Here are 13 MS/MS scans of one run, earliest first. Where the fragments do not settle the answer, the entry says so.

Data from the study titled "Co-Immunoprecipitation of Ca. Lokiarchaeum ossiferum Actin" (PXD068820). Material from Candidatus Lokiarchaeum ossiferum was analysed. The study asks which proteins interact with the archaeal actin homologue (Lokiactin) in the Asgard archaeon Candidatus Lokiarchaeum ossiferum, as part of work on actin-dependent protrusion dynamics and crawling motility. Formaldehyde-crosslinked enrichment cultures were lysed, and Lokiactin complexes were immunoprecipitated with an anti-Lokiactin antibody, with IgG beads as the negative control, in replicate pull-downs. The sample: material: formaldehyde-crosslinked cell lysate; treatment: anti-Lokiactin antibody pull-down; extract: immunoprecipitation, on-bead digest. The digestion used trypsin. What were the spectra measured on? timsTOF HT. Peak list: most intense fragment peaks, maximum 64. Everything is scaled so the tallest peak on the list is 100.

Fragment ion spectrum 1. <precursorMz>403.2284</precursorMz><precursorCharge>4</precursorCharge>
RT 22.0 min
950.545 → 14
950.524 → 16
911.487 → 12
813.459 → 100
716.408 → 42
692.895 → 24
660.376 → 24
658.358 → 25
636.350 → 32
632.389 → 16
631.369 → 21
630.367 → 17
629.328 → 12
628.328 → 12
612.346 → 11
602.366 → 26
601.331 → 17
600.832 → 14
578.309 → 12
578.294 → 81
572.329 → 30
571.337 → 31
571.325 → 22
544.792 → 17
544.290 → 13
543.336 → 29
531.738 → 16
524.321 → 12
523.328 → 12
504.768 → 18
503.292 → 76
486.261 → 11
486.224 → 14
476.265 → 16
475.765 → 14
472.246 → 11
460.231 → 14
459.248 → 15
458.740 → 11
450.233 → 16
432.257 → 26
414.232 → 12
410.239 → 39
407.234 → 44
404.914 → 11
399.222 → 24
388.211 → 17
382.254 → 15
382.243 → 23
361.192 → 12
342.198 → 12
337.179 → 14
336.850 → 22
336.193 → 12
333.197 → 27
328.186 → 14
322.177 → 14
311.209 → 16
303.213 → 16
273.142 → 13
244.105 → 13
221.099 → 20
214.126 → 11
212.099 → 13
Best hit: PGAIAIHHPNVAEKR
Reliability: 0.99
Intensity explained: 52%
Bond coverage: 11 of 14
Neutral mass: 1608.884 Da
Cleavage: one end was not made by the enzyme
Order not shown by the fragments: P1-A3, K14-R15
Ions assigned:
303.21 → y2+
336.85 → b10+++
382.24 → a5+
388.21 → int. IHH
399.22 → b8++
407.23 → y7++
410.24 → b5+
432.26 → y3+
459.25 → int. AIHH
475.77 → y8++
476.27 → y8++ 13C
486.26 → y4-NH3+
503.29 → y4+
504.77 → b10++
523.33 → b6+
544.29 → y9++
544.79 → y9++ 13C
600.83 → y10++
601.33 → y10++ 13C
602.37 → y5+
632.39 → a7+
636.35 → y11++
660.38 → b7+
692.90 → y12++
716.41 → y6+
813.46 → y7+
950.52 → y8+

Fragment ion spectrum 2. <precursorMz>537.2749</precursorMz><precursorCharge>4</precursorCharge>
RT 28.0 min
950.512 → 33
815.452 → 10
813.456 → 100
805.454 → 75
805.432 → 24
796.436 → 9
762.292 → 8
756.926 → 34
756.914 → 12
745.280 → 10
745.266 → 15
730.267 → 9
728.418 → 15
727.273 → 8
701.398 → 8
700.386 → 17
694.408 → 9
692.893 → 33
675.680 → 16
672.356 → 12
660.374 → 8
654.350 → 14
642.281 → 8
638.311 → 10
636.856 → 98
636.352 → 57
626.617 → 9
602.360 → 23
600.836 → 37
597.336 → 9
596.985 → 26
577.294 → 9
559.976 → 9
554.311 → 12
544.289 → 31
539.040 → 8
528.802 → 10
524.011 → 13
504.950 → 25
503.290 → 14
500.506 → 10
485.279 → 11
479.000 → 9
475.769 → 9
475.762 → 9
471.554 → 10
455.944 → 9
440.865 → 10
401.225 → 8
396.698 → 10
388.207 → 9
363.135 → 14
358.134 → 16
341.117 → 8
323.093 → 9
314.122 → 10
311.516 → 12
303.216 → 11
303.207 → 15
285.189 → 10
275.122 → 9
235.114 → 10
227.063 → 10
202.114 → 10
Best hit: DQNYP[+15.9949]GAIAIHHPNVAEKR
Reliability: 0.55
Neutral mass: 2145.070 Da
Ions assigned:
227.06 → b2-NH3+
303.22 → y2+
358.13 → b3+
388.21 → int. IHH
475.76 → y8++
485.28 → y4-H2O+
503.29 → y4+
504.95 → y14+++
544.29 → y9++
596.99 → y16+++
600.84 → y10++
602.36 → y5+
636.35 → y11++
692.89 → y12++
728.42 → y13++
745.28 → b7-NH3+
756.93 → y14++
762.29 → b7+
796.44 → y7-NH3+
813.46 → y7+
950.51 → y8+

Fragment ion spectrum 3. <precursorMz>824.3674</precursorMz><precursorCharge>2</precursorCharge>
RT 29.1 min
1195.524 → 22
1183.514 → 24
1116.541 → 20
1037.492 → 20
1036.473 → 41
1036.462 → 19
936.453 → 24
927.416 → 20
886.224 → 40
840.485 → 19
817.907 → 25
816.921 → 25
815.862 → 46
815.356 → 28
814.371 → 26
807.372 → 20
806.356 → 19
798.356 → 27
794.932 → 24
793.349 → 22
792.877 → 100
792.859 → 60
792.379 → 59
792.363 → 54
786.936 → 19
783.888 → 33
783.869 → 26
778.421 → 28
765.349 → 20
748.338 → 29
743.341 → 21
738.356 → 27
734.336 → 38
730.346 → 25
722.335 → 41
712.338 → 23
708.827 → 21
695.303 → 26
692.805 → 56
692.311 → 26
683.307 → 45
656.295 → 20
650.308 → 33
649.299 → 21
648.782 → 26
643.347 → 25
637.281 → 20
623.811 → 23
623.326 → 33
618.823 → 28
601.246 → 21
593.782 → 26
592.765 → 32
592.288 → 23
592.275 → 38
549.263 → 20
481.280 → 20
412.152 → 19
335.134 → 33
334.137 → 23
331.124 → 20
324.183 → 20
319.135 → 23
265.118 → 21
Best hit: YTSIM[+15.9949]TDVEH[+15.9949]YTR
Reliability: 0.35
Neutral mass: 1646.720 Da
Ions assigned:
265.12 → b2+
334.14 → b3-H2O+
592.29 → y4+
683.31 → y11-H2O++
692.31 → y11++
695.30 → b6-H2O+
734.34 → y12-NH3++
815.36 → prec-H2O++
815.86 → prec-NH3++
927.42 → b8+
1036.47 → y8+
1183.51 → y9+

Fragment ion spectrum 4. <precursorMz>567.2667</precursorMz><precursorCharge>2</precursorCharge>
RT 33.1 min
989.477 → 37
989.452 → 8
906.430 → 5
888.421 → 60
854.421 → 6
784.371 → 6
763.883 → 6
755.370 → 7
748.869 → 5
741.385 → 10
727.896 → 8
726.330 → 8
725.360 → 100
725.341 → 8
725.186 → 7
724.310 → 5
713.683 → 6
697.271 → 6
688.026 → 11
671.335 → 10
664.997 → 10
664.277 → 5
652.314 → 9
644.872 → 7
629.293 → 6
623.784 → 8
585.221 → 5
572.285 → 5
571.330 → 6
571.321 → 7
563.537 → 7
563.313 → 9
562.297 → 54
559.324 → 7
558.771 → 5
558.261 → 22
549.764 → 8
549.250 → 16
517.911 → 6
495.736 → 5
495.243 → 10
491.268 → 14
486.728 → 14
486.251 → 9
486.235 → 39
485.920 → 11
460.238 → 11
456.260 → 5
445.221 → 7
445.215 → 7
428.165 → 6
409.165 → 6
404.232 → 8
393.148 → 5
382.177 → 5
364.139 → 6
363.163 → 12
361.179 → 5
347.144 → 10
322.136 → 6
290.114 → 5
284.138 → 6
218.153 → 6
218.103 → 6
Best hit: GSTYYASWAK
Reliability: 0.99
Intensity explained: 50%
Bond coverage: 7 of 9
Neutral mass: 1132.519 Da
Cleavage: one end was not made by the enzyme
Order not shown by the fragments: G1-S2, A9-K10
Ions assigned:
218.15 → y2+
404.23 → y3+
409.17 → b4+
486.24 → y8-H2O++
486.73 → y8-NH3++
491.27 → y4+
495.24 → y8++
558.26 → prec-H2O++
562.30 → y5+
725.36 → y6+
888.42 → y7+
989.48 → y8+

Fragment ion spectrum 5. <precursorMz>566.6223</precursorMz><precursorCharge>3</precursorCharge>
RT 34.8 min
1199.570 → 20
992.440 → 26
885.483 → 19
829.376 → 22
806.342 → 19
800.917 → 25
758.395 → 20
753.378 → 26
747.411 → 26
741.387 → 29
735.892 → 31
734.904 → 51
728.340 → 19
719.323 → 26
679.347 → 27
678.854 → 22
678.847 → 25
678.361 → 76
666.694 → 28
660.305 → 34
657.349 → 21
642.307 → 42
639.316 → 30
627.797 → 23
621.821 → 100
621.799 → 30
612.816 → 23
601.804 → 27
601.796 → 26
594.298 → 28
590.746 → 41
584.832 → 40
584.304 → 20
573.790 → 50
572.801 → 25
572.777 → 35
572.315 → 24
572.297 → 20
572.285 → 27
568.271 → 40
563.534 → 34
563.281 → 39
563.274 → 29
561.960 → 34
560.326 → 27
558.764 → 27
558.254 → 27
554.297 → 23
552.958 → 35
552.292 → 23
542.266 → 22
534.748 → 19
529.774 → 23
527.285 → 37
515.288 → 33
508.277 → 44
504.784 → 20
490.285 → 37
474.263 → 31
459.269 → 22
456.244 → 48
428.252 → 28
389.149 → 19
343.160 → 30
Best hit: not identified
Neutral mass: 1696.845 Da

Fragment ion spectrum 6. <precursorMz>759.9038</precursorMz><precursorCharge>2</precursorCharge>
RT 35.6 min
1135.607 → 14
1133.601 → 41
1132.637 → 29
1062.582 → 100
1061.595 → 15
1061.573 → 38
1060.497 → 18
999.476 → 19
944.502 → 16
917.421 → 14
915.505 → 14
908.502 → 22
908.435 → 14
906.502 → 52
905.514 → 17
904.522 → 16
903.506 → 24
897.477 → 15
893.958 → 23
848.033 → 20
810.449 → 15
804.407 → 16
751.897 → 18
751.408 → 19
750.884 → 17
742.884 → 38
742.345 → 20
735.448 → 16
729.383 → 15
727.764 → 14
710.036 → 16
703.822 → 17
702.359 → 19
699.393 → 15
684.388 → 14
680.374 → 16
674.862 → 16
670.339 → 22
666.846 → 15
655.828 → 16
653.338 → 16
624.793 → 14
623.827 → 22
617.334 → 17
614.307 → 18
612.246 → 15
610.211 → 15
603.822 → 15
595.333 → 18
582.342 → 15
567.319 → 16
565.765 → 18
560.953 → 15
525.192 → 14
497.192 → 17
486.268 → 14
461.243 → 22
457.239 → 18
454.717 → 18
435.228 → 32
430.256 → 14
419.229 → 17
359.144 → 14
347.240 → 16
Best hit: unidentified
Neutral mass: 1517.793 Da

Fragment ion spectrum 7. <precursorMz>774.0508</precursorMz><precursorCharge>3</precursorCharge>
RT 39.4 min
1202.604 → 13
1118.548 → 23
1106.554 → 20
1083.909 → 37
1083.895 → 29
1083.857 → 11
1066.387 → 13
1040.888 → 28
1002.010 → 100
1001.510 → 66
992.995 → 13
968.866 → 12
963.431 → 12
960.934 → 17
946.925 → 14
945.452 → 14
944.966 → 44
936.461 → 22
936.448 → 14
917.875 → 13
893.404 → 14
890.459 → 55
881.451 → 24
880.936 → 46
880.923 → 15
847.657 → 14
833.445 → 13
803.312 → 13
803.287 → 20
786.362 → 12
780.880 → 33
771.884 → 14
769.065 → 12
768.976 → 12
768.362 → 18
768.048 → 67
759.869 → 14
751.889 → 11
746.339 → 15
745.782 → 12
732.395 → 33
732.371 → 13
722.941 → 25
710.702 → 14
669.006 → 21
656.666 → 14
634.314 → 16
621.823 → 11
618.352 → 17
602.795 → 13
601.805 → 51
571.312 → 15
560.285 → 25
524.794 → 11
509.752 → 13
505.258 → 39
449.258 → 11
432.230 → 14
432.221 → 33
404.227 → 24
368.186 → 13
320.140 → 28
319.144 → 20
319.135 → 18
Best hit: NGFIQSLKDDPSQSANLSAEAK
Reliability: 0.40
Neutral mass: 2319.131 Da
Ions assigned:
319.14 → b3+
404.23 → a4+
432.22 → b4+
505.26 → y5+
560.29 → b5+
601.81 → y12++
618.35 → y6+
732.40 → y7+
768.05 → prec-H2O+++
771.88 → y15-H2O++
780.88 → y15++
786.36 → b15-NH3++
880.94 → y17++
890.46 → y9+
936.45 → y18-NH3++
944.97 → y18++
993.00 → y19-NH3++
1001.51 → y19++
1002.01 → y19++ 13C
1118.55 → b10+
1202.60 → y12+

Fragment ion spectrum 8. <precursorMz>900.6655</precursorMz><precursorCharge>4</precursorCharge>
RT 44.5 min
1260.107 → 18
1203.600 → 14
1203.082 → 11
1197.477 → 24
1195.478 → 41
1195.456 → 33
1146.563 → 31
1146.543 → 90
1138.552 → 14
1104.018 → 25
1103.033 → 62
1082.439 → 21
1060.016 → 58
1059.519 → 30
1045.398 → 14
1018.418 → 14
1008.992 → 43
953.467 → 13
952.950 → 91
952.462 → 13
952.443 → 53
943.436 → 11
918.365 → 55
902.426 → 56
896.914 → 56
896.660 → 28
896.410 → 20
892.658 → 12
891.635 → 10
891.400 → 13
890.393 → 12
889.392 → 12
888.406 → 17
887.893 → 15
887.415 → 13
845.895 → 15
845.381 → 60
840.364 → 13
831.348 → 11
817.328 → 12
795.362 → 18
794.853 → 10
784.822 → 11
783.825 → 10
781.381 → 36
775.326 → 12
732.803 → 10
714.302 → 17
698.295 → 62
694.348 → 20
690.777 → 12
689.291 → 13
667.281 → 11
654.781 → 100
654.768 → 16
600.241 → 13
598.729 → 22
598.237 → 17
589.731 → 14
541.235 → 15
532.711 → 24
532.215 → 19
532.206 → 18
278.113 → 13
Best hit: TPQNSADCTYNLSSTLTLTSTQYNSHKEYTCK
Reliability: 0.90
Intensity explained: 48%
Bond coverage: 12 of 31
Neutral mass: 3598.633 Da
Order not shown by the fragments: T1-D7, T17-L18, S20-K32
Ions assigned:
714.30 → b7+
794.85 → y13++
795.36 → y13++ 13C
817.33 → b8+
845.38 → y14++
891.40 → y7-NH3+
896.41 → prec-NH3++++
896.66 → prec-NH3++++ 13C
896.91 → prec-NH3++++ 13C2
918.37 → b9+
943.44 → y16-H2O++
952.44 → y16++
952.95 → y16++ 13C
1008.99 → y17++
1059.52 → y18++
1060.02 → y18++ 13C
1103.03 → y19++
1146.54 → y20++
1195.48 → b11+
1203.08 → y21++
1260.11 → y22++

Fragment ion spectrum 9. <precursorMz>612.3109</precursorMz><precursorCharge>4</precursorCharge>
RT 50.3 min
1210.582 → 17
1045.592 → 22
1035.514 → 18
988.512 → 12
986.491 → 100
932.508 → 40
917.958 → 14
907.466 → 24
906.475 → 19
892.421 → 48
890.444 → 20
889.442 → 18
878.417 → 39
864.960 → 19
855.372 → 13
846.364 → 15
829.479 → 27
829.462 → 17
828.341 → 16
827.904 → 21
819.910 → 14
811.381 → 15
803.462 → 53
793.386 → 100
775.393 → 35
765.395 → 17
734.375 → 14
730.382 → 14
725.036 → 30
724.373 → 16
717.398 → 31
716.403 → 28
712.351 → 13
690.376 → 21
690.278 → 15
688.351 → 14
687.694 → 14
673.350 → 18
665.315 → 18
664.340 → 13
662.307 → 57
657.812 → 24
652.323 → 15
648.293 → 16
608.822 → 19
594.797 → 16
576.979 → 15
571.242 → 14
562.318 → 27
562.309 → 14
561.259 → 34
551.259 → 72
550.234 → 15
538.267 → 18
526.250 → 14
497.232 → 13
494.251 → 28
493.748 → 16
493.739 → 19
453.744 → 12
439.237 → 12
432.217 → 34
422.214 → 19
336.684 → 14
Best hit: EQQNAFHEILHLPNLTEEQR
Reliability: 0.75
Neutral mass: 2445.214 Da
Ions assigned:
432.22 → y3+
493.75 → y8++
561.26 → y4+
571.24 → b5+
576.98 → y14+++
662.31 → y5+
665.32 → b11-H2O++
687.69 → y17+++
730.38 → y18+++
775.39 → y6+
827.90 → b14-NH3++
855.37 → b7+
864.96 → y14++
889.44 → y7+
890.44 → y7+ 13C
986.49 → y8+
1210.58 → b10+

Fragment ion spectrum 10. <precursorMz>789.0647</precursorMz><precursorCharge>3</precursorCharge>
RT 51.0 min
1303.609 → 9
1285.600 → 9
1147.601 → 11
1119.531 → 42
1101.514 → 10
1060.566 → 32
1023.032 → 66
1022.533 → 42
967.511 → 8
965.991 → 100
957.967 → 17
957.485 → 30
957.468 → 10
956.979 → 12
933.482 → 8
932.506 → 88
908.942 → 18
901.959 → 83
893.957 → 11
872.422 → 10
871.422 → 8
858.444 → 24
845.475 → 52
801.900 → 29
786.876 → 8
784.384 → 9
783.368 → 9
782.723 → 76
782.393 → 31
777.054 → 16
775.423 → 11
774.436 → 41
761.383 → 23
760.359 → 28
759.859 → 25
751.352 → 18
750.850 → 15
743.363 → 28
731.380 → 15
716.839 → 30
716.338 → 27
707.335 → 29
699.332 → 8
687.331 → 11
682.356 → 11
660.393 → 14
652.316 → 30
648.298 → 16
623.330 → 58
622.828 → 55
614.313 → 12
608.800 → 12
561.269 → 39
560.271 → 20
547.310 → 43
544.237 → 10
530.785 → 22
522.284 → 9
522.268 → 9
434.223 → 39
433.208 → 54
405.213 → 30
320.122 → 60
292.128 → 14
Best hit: TMWLLRSSVNDIGDDWKATR isolated at M+1
Reliability: 0.45
Not ruled out: MGFELTDVSQEGLQKLVNDNK 0.10
Another sequence also explains some of the peaks.
Neutral mass: 2364.172 Da (M+1 peak)
Ions assigned for the first candidate:
522.27 → y9-H2O++
652.32 → b11++
782.72 → prec-H2O+++
957.49 → b8-H2O+

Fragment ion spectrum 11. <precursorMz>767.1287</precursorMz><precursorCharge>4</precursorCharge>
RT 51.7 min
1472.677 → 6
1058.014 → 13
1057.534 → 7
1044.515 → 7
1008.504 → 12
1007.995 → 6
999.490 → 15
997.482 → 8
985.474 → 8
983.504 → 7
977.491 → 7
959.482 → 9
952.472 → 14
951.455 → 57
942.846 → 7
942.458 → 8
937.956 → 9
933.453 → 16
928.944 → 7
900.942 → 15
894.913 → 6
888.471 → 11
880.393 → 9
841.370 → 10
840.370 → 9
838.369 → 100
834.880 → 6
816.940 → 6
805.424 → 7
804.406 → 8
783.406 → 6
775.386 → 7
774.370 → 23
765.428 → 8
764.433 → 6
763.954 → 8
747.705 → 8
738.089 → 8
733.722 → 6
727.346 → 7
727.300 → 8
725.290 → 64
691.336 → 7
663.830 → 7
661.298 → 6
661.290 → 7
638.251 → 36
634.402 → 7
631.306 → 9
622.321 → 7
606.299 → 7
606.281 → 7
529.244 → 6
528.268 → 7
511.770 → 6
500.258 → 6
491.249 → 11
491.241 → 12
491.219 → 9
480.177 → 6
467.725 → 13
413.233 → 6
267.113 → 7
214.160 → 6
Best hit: VLYDAEISQIHQSVTDTNVILSM[+15.9949]DNSR isolated at M+1
Reliability: 0.50
Not ruled out: VLYDAEISQIHQ[+0.9840]SVTDTNVILSM[+15.9949]DNSR 0.15; VLYDAEISQ[+0.9840]IHQSVTDTNVILSM[+15.9949]DNSR 0.15; VLYDAEISQIHQSVTDTN[+0.9840]VILSM[+15.9949]DNSR 0.05
Neutral mass: 3064.486 Da (M+1 peak)
Ions assigned for the first candidate:
467.73 → y8-NH3++
491.22 → y4+
491.25 → b4+
638.25 → y5+
661.29 → y6-CH4SO+
691.34 → b6+
725.29 → y6+
774.37 → y7-CH4SO+
783.41 → b14-H2O++
804.41 → b7+
838.37 → y7+
933.45 → y8-H2O+
942.46 → b17-NH3++
951.46 → y8+
999.49 → b18-NH3++
1008.00 → b18++
1008.50 → b18++ 13C
1057.53 → b19++

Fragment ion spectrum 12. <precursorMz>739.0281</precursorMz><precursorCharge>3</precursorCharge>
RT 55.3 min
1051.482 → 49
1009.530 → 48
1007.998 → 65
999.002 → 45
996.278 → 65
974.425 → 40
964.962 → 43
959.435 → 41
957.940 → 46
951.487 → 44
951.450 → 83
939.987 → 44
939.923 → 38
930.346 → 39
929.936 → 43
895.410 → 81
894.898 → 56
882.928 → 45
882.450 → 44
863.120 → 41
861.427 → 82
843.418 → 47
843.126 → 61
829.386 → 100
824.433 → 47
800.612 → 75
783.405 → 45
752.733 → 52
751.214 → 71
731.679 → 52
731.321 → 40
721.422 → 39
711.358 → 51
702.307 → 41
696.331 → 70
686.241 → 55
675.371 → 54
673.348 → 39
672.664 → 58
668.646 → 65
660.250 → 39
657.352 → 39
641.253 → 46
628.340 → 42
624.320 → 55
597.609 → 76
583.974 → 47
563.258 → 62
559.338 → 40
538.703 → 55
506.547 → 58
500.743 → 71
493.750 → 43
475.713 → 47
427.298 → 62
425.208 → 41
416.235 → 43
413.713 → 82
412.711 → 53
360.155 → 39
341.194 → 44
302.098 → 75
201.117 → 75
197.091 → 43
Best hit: SIIIMDEENQTVW[+15.9949]LWHGK
Reliability: 0.15
Not ruled out: SIIIMDEENQTVWLW[+15.9949]HGK 0.15
The doubt is over which residue is modified.
Neutral mass: 2214.062 Da
Ions assigned for the first candidate:
341.19 → y3+
427.30 → b4+
673.35 → b6+
829.39 → y13++
894.90 → y14++
951.45 → y15++
999.00 → y16-H2O++
1008.00 → y16++

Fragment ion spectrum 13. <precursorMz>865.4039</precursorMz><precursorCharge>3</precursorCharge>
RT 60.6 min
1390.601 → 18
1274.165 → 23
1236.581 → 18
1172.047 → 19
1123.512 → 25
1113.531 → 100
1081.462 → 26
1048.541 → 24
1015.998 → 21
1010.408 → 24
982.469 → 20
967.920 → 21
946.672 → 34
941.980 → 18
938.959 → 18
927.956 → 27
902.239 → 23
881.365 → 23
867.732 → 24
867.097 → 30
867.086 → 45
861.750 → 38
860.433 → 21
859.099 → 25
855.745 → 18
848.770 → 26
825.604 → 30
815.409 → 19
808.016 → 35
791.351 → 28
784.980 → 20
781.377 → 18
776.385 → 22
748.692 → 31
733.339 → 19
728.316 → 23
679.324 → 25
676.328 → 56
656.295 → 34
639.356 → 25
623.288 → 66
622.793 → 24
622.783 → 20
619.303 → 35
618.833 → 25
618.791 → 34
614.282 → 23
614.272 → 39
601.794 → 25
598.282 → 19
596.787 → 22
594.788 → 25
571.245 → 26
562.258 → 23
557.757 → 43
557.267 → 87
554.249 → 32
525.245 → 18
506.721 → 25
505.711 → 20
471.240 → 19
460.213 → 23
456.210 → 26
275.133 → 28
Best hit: EQQNAFYEILNMPNLNEEQRN
Reliability: 0.55
Neutral mass: 2593.190 Da
Ions assigned:
557.27 → y9++
571.25 → b5+
614.27 → y10-NH3++
622.78 → y10++
881.37 → b7+
938.96 → y15++
1010.41 → b8+
1113.53 → y9+
1123.51 → b9+
1236.58 → b10+